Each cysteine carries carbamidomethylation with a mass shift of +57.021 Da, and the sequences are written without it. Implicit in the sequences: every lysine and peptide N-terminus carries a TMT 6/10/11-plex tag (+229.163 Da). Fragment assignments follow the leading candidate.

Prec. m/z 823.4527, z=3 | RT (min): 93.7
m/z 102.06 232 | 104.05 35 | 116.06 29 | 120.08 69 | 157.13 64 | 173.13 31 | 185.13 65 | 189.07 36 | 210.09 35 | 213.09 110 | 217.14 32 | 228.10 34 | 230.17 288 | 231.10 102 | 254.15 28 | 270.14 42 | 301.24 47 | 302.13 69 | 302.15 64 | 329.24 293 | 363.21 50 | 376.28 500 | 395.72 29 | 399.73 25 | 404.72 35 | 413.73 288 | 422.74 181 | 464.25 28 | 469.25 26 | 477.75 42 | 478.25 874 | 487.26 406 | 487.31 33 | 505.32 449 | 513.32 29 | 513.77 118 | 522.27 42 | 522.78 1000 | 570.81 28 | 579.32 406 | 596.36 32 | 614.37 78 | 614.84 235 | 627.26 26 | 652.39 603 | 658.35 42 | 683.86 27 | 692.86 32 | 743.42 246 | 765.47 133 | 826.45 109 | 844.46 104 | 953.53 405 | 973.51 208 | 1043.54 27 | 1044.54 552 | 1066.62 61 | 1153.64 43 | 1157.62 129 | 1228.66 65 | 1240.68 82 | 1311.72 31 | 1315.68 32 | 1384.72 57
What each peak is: immonium E at 102.06 | immonium M at 104.05 | immonium F at 120.08 | internal AL-CO at 157.13 | internal AL at 185.13 | internal MG at 189.07 | internal TE-H2O at 213.09 | tag ion at 230.17 | internal TE at 231.10 | a(1)+ at 301.24 | internal TEA at 302.13 | internal LMG at 302.15 | b(1)+ at 329.24 | y(1)+ at 376.28 | y(2)-H2O+ at 487.31 | y(2)+ at 505.32 | b(3)+ at 513.32 | b(4)-H2O+ at 596.36 | b(4)+ at 614.37 | y(3)+ at 652.39 | b(5)+ at 743.42 | y(4)+ at 765.47 | b(6)-H2O+ at 826.45 | b(6)+ at 844.46 | y(6)+ at 953.53 | b(7)+ at 973.51 | b(8)+ at 1044.54 | y(7)+ at 1066.62 | y(8)+ at 1153.64 | b(9)+ at 1157.62 | b(10)+ at 1228.66 | y(9)+ at 1240.68 | y(10)+ at 1311.72 | b(12)-H2O+ at 1384.72
Peptide call: VPSTETEALASSLMGLFEK - 0.99
Modified residues: only the fixed ones
Precursor mass error: +3.1 ppm
Intensity explained: 56%
Bonds covered: 16 of 18
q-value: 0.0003
From protein: Rab GDP dissociation inhibitor (GDI2, A0A669DZS6)
Residues: 129-147
Order taken from the database: P2-S3, M14-G15

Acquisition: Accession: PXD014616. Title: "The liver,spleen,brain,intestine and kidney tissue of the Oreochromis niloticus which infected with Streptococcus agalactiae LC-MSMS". The sample was sourced from Oreochromis niloticus niloticus. Sample conditions: fraction: 5. Digested with trypsin. Instrument: Q Exactive; fragmentation: HCD.